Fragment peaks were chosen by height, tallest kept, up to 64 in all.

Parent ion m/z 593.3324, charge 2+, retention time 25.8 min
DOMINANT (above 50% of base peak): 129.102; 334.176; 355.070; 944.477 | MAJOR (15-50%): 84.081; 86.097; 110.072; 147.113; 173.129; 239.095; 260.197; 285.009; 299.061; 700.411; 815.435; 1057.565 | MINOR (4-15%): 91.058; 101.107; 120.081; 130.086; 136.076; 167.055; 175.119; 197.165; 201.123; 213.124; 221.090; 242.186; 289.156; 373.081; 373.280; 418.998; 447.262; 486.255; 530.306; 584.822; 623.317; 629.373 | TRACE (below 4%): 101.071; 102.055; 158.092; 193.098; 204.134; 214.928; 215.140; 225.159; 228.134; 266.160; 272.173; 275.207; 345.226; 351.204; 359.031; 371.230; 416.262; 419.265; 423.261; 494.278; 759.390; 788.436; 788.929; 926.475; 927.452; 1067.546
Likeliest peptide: KIEDAVNAAVR - 0.70; else KLEDAVNAAVR - 0.30
Measured neutral mass: 1184.650 Da
Ion assignments (first sequence): 84.081 K-17 immonium, 86.097 L/I immonium, 101.107 a1, 102.055 E immonium, 158.092 y1-17, 175.119 y1, 225.159 b2-17, 242.186 b2, 345.226 y3, 371.230 b3, 416.262 y4, 486.255 b4, 530.306 y5, 584.822 parent-17^2, 629.373 y6, 700.411 y7, 815.435 y8, 926.475 y9-18, 927.452 y9-17, 944.477 y9, 1057.565 y10

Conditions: Recorded for this sample: organism: Frankia alni; strain: ACN14a. enzyme=trypsin. Instrument for these spectra: Q Exactive HF.